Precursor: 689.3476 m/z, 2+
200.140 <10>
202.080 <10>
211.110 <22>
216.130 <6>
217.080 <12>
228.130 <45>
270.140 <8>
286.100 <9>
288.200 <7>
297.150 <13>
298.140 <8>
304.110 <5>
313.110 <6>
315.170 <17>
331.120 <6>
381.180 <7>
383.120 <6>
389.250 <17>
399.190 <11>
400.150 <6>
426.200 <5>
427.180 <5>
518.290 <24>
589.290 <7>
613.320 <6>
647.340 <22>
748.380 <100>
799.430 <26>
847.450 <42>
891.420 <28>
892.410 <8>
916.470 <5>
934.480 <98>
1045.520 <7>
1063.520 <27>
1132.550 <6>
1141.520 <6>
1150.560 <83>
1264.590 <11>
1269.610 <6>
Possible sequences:
1) LNSESVTEETLR 0.99
Modified residues: none
Molecular formula: C56H96N16O24
Calculated monoisotopic mass: 1376.6783 Da
Precursor error: +1.7 ppm
Intensity explained: 81%
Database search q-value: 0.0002
Source protein: Carbamoyl-phosphate synthase [ammonia], mitochondrial (Cps1, P07756)
Protein positions: 894-905
Taxon: Rattus norvegicus
Residues the ladder does not order: L11-R12
Interpreted peaks: [(288.200, "y2 +LR"), (389.250, "y3 +T"), (518.290, "y4 +E"), (647.340, "y5 +E"), (748.380, "y6 +T"), (847.450, "y7 +V"), (934.480, "y8 +S"), (1063.520, "y9 +E"), (1150.560, "y10 +S"), (1264.590, "y11 +N"), (228.130, "b2 +LN"), (315.170, "b3 +S"), (916.470, "y8-H2O"), (1045.520, "y9-H2O"), (1132.550, "y10-H2O"), (211.110, "b2-NH3"), (297.150, "b3-H2O"), (298.140, "b3-NH3"), (426.200, "b4-H2O"), (427.180, "b4-NH3"), (200.140, "a2"), (202.080, "int NS"), (217.080, "int SE"), (286.100, "int SES-H2O"), (304.110, "int SES")]

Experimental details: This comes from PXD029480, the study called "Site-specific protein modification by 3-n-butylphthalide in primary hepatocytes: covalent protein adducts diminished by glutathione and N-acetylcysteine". The sample analysed here came from Rattus norvegicus. Primary rat hepatocyte proteins digested and analysed by LC-MS/MS on a Q Exactive HF-X to identify 3-OH-NBP-modified Cys, Lys and Ser sites. Enzyme used for proteolysis: trypsin. Measured on Q Exactive HF-X.